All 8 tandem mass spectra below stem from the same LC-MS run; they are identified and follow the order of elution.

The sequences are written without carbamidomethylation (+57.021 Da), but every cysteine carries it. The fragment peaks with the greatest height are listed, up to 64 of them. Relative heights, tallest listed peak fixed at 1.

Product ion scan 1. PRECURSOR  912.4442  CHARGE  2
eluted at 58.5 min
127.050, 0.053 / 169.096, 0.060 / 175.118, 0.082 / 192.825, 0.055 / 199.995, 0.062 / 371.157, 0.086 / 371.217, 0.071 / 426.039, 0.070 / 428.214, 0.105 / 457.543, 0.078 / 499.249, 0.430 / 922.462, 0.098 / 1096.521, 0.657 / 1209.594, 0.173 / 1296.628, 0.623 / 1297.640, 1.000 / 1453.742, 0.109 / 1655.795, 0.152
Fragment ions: 175.12: y1+ +R, 922.46: y9+, 1096.52: y11+ +SS, 1209.59: y12+ +I, 1296.63: y13+ +S, 169.10: b2+ +AP, 371.16: b4+ +SD, 1297.64: y13+ 13C
Ranked matches:
#1 APSDGVSISSTNSSSTIGR as its M+1 isotope | high
Formula: C72H123N23O32 | Matched intensity: 70% | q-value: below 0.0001

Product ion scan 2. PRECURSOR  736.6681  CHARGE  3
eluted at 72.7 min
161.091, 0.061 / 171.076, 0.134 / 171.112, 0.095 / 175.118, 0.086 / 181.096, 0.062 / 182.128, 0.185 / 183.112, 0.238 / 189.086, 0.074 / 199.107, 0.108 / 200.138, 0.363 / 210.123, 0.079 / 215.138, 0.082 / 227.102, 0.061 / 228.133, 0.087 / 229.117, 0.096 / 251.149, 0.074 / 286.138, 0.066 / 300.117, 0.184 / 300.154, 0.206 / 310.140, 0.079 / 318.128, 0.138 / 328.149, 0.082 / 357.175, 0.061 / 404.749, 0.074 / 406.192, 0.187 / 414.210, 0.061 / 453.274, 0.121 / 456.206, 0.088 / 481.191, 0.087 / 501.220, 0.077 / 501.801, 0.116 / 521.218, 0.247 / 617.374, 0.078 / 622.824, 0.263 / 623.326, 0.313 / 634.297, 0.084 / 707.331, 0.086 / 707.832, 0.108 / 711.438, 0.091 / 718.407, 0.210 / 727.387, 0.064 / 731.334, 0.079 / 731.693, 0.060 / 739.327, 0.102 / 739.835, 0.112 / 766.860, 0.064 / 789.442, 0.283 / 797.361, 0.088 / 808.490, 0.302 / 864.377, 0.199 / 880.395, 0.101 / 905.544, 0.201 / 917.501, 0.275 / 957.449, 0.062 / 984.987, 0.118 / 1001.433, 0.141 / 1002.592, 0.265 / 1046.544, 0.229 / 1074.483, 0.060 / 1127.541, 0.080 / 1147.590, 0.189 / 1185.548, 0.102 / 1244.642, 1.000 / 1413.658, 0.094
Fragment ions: 406.19: y4+, 521.22: y5+ +N[Deamidated], 634.30: y6+ +L, 797.36: y7+ +Y, 739.33: y13++, 189.09: b2+ +ST, 318.13: b3+ +E, 481.19: b4+ +Y, 731.33: b6+ +IH, 1127.54: b10+, 880.40: y8-CH4SO+, 1074.48: y10-CH4SO+, 1413.66: y13-CH4SO+, 707.33: y13-CH4SO++, 171.08: b2-H2O+, 300.12: b3-H2O+, 161.09: a2+, 707.83: y13-CH4SO++ 13C, 739.84: y13++ 13C
Ranked matches:
#1 STEYIHPEIGHM[Oxidation]YLN[Deamidated]GSDK | very high
Formula: C96H142N24O34S | Mass error: -0.7 ppm | Matched intensity: 23% | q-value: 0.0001

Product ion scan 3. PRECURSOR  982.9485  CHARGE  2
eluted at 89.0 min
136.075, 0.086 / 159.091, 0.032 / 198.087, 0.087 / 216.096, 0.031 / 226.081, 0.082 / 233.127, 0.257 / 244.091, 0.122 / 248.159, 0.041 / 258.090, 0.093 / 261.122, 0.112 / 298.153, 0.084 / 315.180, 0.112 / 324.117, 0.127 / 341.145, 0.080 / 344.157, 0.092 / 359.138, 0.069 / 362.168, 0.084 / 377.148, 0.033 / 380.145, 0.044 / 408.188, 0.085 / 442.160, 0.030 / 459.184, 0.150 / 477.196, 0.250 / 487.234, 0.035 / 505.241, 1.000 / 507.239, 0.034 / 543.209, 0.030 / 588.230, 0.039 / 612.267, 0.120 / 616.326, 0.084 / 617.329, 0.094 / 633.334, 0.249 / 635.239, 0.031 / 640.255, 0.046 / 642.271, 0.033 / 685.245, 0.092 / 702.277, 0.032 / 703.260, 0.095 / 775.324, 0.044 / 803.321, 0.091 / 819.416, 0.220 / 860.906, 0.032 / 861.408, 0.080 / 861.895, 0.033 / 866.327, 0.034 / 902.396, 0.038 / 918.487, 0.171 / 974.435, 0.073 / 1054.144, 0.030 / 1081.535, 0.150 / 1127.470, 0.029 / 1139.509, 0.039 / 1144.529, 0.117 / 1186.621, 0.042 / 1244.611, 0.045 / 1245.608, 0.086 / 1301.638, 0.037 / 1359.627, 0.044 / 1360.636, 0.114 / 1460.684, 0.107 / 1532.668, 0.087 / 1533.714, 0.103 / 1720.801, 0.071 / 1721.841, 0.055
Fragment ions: 248.16: y2+ +TK, 408.19: y3+ +C, 505.24: y4+ +P, 633.33: y5+ +K, 819.42: y6+ +W, 918.49: y7+ +V, 1081.54: y8+ +Y, 1244.61: y9+ +Y, 1359.63: y10+ +D, 1460.68: y11+ +T, 1720.80: y13+ +PY, 860.91: y13++, 244.09: b2+ +QD, 341.15: b3+ +P, 487.23: y4-H2O+, 226.08: b2-H2O+, 324.12: b3-NH3+, 588.23: b5-NH3+, 702.28: b6-H2O+, 703.26: b6-NH3+, 866.33: b7-NH3+, 1127.47: b9-H2O+, 216.10: a2+, 233.13: int PY-CO, 258.09: int PC, 261.12: int PY, 315.18: int WK, 344.16: int PYT-H2O, 359.14: int PCT, 362.17: int PYT, 380.15: int YTD, 442.16: int DYY, 477.20: int DPYT, 543.21: int YTDY, 640.26: int PYTDY, 803.32: int PYTDYY, 136.08: Imm-Y, 159.09: Imm-W, 861.41: y13++ 13C, 1245.61: y9+ 13C, 1360.64: y10+ 13C
Ranked matches:
#1 QDPYTDYYVWKPCTK as its M+1 isotope | very high
Formula: C91H126N20O27S | Matched intensity: 75% | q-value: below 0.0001

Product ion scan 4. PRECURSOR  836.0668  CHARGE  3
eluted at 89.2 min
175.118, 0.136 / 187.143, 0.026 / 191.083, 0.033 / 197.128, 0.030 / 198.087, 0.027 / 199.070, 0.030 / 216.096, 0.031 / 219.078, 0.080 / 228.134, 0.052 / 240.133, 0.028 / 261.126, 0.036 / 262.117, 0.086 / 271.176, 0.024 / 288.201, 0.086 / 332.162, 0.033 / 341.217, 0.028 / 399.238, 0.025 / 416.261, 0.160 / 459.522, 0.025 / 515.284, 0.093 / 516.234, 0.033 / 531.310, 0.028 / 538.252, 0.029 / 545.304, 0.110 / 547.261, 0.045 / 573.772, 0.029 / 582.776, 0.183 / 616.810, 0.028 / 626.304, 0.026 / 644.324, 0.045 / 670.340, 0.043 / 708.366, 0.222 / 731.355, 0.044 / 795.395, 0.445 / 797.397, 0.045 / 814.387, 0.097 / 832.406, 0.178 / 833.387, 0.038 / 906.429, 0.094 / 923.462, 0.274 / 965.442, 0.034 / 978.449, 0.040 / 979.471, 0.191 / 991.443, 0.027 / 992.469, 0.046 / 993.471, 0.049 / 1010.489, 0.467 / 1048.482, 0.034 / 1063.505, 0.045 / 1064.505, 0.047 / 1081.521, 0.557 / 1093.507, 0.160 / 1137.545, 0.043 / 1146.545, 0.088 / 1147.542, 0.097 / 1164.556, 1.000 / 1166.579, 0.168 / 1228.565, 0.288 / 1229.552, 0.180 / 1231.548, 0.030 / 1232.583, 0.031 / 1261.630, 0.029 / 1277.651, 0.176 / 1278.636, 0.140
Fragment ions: 175.12: y1+ +R, 288.20: y2+ +L, 416.26: y3+ +Q, 545.30: y4+ +E, 708.37: y5+ +Y, 795.40: y6+ +S, 923.46: y7+ +Q, 1010.49: y8+ +S, 1081.52: y9+ +A, 1228.57: y10+ +M[Oxidation], 515.28: b5+, 644.32: b6+ +E, 731.36: b7+ +S, 832.41: b8+ +T, 979.47: b9+ +F, 1093.51: b10+ +N, 547.26: b10++, 1164.56: b11+ +A, 582.78: b11++, 1277.65: b12+ +I, 271.18: y2-NH3+, 399.24: y3-NH3+, 906.43: y7-NH3+, 992.47: y8-H2O+, 993.47: y8-NH3+, 1063.51: y9-H2O+, 1064.51: y9-NH3+, 626.30: b6-H2O+, 814.39: b8-H2O+, 538.25: b10-H2O++, 1146.55: b11-H2O+, 1147.54: b11-NH3+, 573.77: b11-H2O++, 191.08: int M[Oxidation]A-CO, 198.09: int SQ-H2O, 216.10: int SQ, 219.08: int M[Oxidation]A, 261.13: int IM[Oxidation], 262.12: int FN, 332.16: int AIM[Oxidation]
Ranked matches:
#1 KLGTDESTFNAIM[Oxidation]ASQSYEQLR as its M+1 isotope | very high
Formula: C106H169N29O39S | Matched intensity: 83% | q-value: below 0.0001

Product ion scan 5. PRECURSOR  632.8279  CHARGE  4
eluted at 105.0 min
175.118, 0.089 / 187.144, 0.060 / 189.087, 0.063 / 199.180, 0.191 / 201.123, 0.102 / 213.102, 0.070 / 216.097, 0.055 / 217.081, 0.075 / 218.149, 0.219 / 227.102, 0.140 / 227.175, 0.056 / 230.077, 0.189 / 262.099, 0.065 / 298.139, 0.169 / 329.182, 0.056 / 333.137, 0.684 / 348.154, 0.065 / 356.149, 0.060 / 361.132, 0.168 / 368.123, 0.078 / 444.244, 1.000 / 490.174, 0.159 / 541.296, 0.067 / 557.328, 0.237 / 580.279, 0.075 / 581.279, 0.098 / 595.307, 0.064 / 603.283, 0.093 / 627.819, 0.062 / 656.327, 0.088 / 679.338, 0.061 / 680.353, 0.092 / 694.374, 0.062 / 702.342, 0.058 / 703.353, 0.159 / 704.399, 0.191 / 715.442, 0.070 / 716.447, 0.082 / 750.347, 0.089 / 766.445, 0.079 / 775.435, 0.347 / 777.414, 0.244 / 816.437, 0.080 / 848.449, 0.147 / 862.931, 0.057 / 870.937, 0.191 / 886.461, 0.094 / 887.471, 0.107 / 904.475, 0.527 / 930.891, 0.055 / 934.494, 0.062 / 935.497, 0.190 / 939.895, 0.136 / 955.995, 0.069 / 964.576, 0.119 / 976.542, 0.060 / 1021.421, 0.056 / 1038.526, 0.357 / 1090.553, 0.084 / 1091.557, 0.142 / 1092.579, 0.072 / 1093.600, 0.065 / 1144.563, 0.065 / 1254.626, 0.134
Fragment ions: 680.35: y5+, 777.41: y6+ +P, 848.45: y7+ +A, 976.54: y8+ +K, 1091.56: y9+ +D, 1254.63: y10+ +Y, 627.82: y10++, 870.94: y15++, 956.00: y17++ +GI, 217.08: b2+ +TD, 1090.55: y20-H2O++, 656.33: b7-H2O+, 189.09: a2+
Ranked matches:
#1 TDLSSLGISANTLYDKAPEEFKK as its M+1 isotope | high
Formula: C112H179N27O39 | Matched intensity: 16% | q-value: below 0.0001

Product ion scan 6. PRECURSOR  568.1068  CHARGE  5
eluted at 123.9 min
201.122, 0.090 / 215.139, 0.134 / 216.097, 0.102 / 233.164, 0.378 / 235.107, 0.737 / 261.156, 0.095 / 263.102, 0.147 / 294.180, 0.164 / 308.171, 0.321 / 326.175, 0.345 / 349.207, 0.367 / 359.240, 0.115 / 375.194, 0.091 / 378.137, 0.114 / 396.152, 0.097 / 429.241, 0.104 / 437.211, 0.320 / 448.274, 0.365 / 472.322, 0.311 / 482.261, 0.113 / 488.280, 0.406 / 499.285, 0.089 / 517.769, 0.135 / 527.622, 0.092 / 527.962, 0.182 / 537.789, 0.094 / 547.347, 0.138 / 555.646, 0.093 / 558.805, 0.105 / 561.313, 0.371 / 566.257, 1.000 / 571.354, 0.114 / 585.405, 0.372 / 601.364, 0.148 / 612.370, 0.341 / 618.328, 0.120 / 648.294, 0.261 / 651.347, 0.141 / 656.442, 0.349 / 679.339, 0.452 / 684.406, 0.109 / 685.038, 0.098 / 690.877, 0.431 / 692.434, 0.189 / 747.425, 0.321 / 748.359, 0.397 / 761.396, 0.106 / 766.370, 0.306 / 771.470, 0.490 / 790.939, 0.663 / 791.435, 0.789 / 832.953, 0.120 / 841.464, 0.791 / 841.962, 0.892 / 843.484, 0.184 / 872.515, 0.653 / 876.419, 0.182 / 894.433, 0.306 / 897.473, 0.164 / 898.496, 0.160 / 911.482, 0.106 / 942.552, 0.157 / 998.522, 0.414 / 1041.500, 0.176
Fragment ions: 349.21: y3+ +TTK, 448.27: y4+ +V, 547.35: y5+ +V, 684.41: y6+ +H, 690.88: y13++, 747.43: y14++ +L, 790.94: y15++ +S, 527.62: y15+++, 841.46: y16++ +T, 561.31: y16+++, 308.17: b3+ +AVH, 437.21: b4+ +E, 566.26: b5+ +E, 679.34: b6+ +L, 766.37: b7+ +S, 894.43: b8+ +Q, 1041.50: b9+ +F, 911.48: b16++, 832.95: y16-NH3++, 748.36: b7-H2O+, 876.42: b8-H2O+, 651.35: a6+, 201.12: int LS, 215.14: int LT, 216.10: int SQ, 378.14: int HEE-H2O, 396.15: int HEE, 791.44: y15++ 13C, 841.96: y16++ 13C
Ranked matches:
#1 AVHEELSQFLTSLLRPGTGDHVVTTK as its M+1 isotope | very high
Formula: C125H203N35O40 | Matched intensity: 55% | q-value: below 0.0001

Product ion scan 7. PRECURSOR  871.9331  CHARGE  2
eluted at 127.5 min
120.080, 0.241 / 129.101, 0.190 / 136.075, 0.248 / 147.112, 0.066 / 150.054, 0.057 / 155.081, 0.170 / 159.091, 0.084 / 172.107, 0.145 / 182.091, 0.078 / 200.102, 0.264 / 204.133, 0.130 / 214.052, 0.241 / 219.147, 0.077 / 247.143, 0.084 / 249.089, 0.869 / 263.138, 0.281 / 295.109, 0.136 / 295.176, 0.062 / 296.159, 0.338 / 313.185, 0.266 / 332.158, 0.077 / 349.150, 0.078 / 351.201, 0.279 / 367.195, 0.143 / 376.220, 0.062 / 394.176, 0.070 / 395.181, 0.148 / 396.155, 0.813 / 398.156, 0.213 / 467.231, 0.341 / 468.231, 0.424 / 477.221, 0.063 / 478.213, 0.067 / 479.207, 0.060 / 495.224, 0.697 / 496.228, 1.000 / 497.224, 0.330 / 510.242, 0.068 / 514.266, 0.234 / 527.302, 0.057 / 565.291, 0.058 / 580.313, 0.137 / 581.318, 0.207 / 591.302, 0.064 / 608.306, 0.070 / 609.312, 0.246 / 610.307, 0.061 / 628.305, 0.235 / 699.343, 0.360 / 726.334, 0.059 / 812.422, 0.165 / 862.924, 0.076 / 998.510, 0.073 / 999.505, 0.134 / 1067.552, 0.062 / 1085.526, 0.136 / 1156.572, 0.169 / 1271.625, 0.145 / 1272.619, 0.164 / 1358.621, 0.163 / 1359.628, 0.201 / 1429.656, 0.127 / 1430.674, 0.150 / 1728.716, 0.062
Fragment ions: 147.11: y1+ +K, 204.13: y2+ +G, 351.20: y3+ +F, 514.27: y4+ +Y, 628.31: y5+ +N, 699.34: y6+ +A, 812.42: y7+ +I, 998.51: y8+ +W, 1085.53: y9+ +S, 1156.57: y10+ +A, 1358.62: y12+ +SD, 1429.66: y13+ +A, 200.10: b2+ +QA, 313.19: b3+ +L, 129.10: y1-H2O+, 182.09: b2-H2O+, 295.18: b3-H2O+, 296.16: b3-NH3+, 367.20: b4-NH3+, 726.33: b8-H2O+, 172.11: a2+, 862.92: prec-NH3++, 349.15: int ANY, 120.08: Imm-F, 136.08: Imm-Y, 159.09: Imm-W, 999.51: y8+ 13C, 1359.63: y12+ 13C
Ranked matches:
#1 QALASDASWIANYFGK as its M+1 isotope | very high
Formula: C80H116N20O24 | Matched intensity: 38% | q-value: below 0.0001

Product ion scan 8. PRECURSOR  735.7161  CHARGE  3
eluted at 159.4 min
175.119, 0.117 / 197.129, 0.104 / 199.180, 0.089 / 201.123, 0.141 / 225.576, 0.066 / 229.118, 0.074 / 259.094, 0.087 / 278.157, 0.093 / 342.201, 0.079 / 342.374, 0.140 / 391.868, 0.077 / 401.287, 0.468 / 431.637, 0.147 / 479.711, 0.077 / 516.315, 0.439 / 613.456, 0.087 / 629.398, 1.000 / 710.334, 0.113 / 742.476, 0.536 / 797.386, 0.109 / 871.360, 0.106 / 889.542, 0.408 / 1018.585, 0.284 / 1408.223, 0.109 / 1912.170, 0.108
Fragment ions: 175.12: y1+ +R, 401.29: y3+ +IL, 516.32: y4+ +D, 629.40: y5+ +I, 742.48: y6+ +I, 889.54: y7+ +F, 1018.59: y8+ +E, 710.33: b6-H2O+, 201.12: int LD-CO, 229.12: int LD, 259.09: int EE, 342.20: int LDL
Ranked matches:
#1 ELDLQESEIEEFIIDILR as its M+1 isotope | high
Formula: C98H158N22O35 | Matched intensity: 74% | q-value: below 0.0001

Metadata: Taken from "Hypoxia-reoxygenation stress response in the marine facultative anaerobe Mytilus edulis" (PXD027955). The specimen is from Mytilus edulis. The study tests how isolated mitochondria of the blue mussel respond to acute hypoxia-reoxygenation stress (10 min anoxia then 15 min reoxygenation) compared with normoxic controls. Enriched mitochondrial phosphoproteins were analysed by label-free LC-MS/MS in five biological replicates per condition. Experimental condition: material: digestive gland mitochondria; extract: phosphoprotein enrichment; treatment: normoxic control. The peptides come from proteins digested with trypsin. Instrument used: Q Exactive.